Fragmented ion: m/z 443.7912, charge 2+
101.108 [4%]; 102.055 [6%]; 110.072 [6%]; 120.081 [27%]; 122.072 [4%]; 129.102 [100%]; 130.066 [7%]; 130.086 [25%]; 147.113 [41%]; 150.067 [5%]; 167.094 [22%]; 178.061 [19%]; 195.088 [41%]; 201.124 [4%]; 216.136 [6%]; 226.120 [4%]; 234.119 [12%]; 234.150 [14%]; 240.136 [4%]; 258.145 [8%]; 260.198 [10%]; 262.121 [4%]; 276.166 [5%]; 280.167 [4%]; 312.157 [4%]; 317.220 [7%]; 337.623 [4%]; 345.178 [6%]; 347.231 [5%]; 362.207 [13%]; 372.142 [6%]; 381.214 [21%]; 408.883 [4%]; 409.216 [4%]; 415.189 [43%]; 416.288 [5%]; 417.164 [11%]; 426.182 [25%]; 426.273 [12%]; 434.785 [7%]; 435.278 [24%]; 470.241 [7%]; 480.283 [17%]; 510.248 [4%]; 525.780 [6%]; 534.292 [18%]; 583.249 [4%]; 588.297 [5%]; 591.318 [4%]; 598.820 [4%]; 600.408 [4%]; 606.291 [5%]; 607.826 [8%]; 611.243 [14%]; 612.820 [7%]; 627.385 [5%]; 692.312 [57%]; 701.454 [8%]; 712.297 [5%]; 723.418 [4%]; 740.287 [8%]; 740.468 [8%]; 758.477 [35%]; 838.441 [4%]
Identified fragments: 147.113 (y1 +K); 260.198 (y2 +L); 317.220 (y3 +G); 416.288 (y4 +V); 600.408 (y6 +AL); 701.454 (y7 +T); 758.477 (y8 +G); 627.385 (b7); 740.468 (b8 +L); 129.102 (y1-H2O); 130.086 (y1-NH3); 101.108 (a1); 434.785 (p-H2O^2+); 435.278 (p-NH3^2+)
Assignment: KGTALVGLK
Estimated probability: 99%
Other contenders: none in contention
Mods: none; Formula: C40H75N11O11; Mass error: +3.5 ppm; Protein's organism: Methanococcus maripaludis

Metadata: The study covers Nitratidesulfovibrio vulgaris str. Hildenborough and Methanococcus maripaludis S2. The digesting enzyme was trypsin. Instrument = Orbitrap Exploris 480; fragmentation = HCD.